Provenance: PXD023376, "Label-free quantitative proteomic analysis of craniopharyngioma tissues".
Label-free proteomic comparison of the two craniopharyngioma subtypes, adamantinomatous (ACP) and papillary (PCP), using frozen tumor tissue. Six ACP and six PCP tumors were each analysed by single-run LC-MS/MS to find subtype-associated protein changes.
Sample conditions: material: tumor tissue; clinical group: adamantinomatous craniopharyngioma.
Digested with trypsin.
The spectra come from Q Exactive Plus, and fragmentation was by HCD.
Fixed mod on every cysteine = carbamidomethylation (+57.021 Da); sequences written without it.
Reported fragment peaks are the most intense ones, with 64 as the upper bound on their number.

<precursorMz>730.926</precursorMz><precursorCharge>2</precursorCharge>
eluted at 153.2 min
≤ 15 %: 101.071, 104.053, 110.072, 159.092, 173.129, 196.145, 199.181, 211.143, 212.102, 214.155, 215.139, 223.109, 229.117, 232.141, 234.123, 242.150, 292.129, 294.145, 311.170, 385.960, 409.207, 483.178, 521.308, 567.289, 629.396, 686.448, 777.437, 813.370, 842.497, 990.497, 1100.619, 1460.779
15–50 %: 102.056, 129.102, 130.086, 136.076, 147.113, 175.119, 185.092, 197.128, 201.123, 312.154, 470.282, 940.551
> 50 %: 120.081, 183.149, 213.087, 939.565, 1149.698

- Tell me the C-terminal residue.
  That is lysine (K).

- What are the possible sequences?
  - DPVPLPNVNAAILK: confident, 99%

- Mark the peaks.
  y1-H2O 129.102
y1-NH3 130.086
y1 147.113
internal-PL-CO 183.149
a2 185.092
internal-PV 197.128
internal-PL 211.143
internal-PN 212.102
b2 213.087
b3-H2O 294.145
internal-PNV 311.170
b3 312.154
b4 409.207
y9^2+ 470.282
internal-PLPNV 521.308
internal-PNVNAA 567.289
y6 629.396
y8 842.497
y9 939.565
y11 1149.698

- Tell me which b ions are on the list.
  b2, b3 and b4.